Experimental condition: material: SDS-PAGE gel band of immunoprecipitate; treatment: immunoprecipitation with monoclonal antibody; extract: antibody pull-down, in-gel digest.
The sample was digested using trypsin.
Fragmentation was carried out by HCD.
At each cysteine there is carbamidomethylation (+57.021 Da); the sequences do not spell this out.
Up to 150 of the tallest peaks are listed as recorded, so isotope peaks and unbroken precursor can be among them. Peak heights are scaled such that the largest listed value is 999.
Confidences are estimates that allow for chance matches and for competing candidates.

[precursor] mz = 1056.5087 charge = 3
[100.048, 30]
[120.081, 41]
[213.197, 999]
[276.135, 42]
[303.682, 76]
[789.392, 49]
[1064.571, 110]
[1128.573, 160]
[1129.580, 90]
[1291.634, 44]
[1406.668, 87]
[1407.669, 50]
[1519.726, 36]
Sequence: QRDSEMGQQSLLFQIDYPEIAEGIM[Oxidation]PR
Reliability: 60%
Measured neutral mass: 3166.504 Da
Peak identities:
120.081 → immonium F
789.392 → y7
1064.571 → y10-CH4SO
1128.573 → y10
1129.580 → y10+i
1291.634 → y11
1406.668 → y12
1407.669 → y12+i